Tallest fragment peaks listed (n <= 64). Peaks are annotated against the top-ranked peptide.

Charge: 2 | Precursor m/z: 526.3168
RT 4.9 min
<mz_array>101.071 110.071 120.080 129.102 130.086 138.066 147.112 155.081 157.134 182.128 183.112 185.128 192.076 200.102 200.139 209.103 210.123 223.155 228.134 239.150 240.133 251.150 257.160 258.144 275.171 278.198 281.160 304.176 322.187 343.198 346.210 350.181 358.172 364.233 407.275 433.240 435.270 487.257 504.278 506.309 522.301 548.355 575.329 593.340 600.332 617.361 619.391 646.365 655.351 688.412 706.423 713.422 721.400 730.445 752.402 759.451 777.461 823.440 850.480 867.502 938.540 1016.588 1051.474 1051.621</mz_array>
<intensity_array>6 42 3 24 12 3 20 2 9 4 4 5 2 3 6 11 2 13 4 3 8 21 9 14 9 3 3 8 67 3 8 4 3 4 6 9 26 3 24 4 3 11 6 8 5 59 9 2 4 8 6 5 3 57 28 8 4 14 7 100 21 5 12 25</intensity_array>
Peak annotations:
- imm Q, 101.07
- imm H, 110.07
- y(1)-18, 129.10
- y(1)-17, 130.09
- y(1), 147.11
- a(2), 157.13
- b(2), 185.13
- int. AQ, 200.10
- int. AH, 209.10
- int. HL-28, 223.16
- int. HL, 251.15
- y(2)-18, 257.16
- y(2)-17, 258.14
- y(2), 275.17
- b(3)-18, 304.18
- b(3), 322.19
- int. LASA, 343.20
- y(3), 346.21
- int. ASAQ, 358.17
- int. HLL, 364.23
- a(4), 407.28
- y(4), 433.24
- b(4), 435.27
- y(5), 504.28
- b(5), 548.36
- y(6)-17, 600.33
- y(6), 617.36
- b(6), 619.39
- b(7)-18, 688.41
- b(7), 706.42
- y(7)-17, 713.42
- y(7), 730.45
- b(8)-18, 759.45
- b(8), 777.46
- y(8)-17, 850.48
- y(8), 867.50
- y(9), 938.54
- precursor, 1051.62
Possible peptides:
1. LAHLLASAQK (99%)
Formula: C47H82N14O13
Monoisotopic mass: 1050.6186 Da
Precursor error: +0.4 ppm
Cleavages seen: 9 of 9
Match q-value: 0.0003
Observed mass: 1050.619 Da
Order not shown by the fragments: none

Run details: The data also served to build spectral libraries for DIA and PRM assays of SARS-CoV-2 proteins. Peptides were produced with trypsin as the protease. MS used: Orbitrap Fusion Lumos.